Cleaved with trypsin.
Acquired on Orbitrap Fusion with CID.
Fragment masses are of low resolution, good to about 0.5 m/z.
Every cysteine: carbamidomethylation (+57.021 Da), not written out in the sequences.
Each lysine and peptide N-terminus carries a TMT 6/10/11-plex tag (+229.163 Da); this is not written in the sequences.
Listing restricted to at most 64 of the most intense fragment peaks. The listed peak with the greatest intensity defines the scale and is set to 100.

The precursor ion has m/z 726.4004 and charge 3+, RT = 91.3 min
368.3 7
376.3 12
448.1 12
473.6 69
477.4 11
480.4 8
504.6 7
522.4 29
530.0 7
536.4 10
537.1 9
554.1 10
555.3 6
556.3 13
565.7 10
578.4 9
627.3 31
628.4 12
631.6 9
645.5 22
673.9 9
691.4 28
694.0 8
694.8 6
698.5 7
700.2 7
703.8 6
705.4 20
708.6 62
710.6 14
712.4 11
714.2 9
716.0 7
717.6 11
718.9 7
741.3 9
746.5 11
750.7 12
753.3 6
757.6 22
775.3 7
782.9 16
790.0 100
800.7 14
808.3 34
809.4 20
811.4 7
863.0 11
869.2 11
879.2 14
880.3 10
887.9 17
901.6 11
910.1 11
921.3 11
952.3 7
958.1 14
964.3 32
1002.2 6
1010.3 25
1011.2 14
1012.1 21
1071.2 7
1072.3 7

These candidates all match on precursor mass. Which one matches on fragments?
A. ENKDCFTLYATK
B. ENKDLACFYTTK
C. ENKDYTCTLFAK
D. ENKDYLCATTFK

ENKDLACFYTTK, listed as B. Matched ions (b and y): 8 for A, 13 for B, 7 for C and 7 for D.

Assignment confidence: confident
Peak annotations: y1 (376.3) | b4^2+ (473.6) | y2 (477.4) | b5^2+ (530.0) | b6^2+ (565.7) | y3 (578.4) | b7^2+ (645.5) | b8^2+ (718.9) | y4 (741.3) | b9^2+ (800.7) | y11^2+ (910.1)